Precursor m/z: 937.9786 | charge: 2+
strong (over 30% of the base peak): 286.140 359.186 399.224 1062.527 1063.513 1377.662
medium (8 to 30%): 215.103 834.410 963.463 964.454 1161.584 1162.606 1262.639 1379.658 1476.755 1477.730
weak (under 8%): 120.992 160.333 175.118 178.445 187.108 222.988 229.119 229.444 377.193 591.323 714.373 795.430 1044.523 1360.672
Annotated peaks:
ion	m/z
y1 +R	175.118
y2 +W[+15.9949]	377.193
y4 +TL	591.323
y6 +QD	834.410
y7 +E	963.463
y8 +V	1062.527
y9 +V	1161.584
y10 +T	1262.639
y11 +D	1377.662
y12 +V	1476.755
b2 +DV	215.103
b3 +A	286.140
b4 +L	399.224
b7 +VDT	714.373
y2-18	359.186
y8-18	1044.523
b8-18	795.430
a2	187.108
int. VE	229.119
Peptide: DVALVDTVVEQDTLW[+15.9949]R
P(correct): 90%
Runners-up: -
Formula: C82H131N21O29; Monoisotopic mass: 1873.9422 Da; Error: +0.3 ppm; Bond coverage: 12 of 15; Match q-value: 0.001; Measured neutral mass: 1873.943 Da; Order taken from the database: D1-V2, Q11-D12, T13-L14

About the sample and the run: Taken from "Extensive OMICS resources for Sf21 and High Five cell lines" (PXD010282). Species listed for the study: Spodoptera frugiperda and Trichoplusia ni. Sample conditions: strain: High Five; material: cells; extract: tryptic peptides, high pH reversed-phase prefractionated; method: MaxQuant Andromeda peak list, HCD FTMS. The digestion used trypsin. Fragment m/z values are singly charged equivalents where a charge could be assigned, and as recorded otherwise.